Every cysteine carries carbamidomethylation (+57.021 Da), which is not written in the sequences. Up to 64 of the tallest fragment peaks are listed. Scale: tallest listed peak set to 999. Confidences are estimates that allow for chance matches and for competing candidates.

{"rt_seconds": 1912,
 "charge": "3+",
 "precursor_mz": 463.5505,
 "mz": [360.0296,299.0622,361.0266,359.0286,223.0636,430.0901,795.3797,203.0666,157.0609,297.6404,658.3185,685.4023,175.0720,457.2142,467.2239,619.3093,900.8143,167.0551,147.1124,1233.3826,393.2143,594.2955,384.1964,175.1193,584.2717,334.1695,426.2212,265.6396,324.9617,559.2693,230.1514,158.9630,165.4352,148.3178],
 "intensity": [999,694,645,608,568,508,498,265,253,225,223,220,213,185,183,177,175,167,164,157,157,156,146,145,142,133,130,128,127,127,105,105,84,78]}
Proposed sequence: SDALRDHHYM[Oxidation]K
Confidence: firm
Modified residues: oxidation on M10
Elemental formula: C58H89N19O19S
Matched intensity: 24%
Backbone bonds with an ion: 5 of 10
Taxon: Bdellovibrio bacteriovorus
Precursor neutral mass: 1387.630 Da
Peak labels:
ion	m/z
y1 +K	147.1124
y3 +YM[Oxidation]	457.2142
y4++ +H	297.6404
b2 +SD	203.0666
b6	658.3185
b7 +H	795.3797
y2-CH4SO	230.1514
y3-CH4SO	393.2143
y4-CH4SO++	265.6396
a2	175.0720

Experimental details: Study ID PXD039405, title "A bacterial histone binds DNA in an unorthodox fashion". Sample conditions: organism: Bdellovibrio bacteriovorus; material: cells; extract: whole cell extract; method: Q Exactive, HCD, 120 min gradient. Enzymatic digestion was performed using trypsin. Precursors were fragmented using HCD.